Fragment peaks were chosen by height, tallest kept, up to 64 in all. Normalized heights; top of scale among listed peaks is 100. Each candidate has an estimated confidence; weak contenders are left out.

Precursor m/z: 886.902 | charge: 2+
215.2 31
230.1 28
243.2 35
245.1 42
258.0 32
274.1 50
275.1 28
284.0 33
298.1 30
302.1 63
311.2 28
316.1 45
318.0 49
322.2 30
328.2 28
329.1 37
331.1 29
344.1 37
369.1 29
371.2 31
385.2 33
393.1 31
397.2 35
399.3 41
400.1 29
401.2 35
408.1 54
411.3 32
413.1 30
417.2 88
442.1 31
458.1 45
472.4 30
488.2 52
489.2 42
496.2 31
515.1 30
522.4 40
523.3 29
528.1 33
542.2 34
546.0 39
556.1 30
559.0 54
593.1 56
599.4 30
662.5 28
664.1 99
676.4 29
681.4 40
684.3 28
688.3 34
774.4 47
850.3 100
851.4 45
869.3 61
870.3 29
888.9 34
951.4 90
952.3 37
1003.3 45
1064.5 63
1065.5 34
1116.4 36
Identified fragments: 274.1 = a2, 284.0 = b2-H2O, 302.1 = b2, 322.2 = y2, 393.1 = y3, 417.2 = b3, 522.4 = y4, 528.1 = b4-H2O, 546.0 = b4, 593.1 = y5, 664.1 = y6, 850.3 = y7, 851.4 = y7 iso1, 951.4 = y8, 952.3 = y8 iso1, 1064.5 = y9, 1065.5 = y9 iso1
Candidate: DWDEYLTWAAEAFR
Confidence: secure, 99%
Formula: C83H109N19O25; Calculated mass: 1771.7842 Da; Intensity explained: 36%; Bond coverage: 11 of 13; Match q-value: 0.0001; Protein: 5-methyltetrahydropteroyltriglutamate--homocysteine methyltransferase (metE, P80877); Position in protein: 617-630; Organism: Bacillus subtilis; Precursor neutral mass: 1771.789 Da; Residues whose order the peaks leave open: D1-W2, F13-R14

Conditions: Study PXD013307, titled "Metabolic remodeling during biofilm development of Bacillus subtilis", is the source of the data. Biological source: Bacillus subtilis subsp. subtilis NCIB 3610 = ATCC 6051 = DSM 10. Sample conditions: strain: NCIB 3610; material: pellicle biofilm cells; time: 28 h. Enzyme used for proteolysis: trypsin. Peptide fragmentation: HCD. The fragment scans are low resolution (about ±0.5 m/z).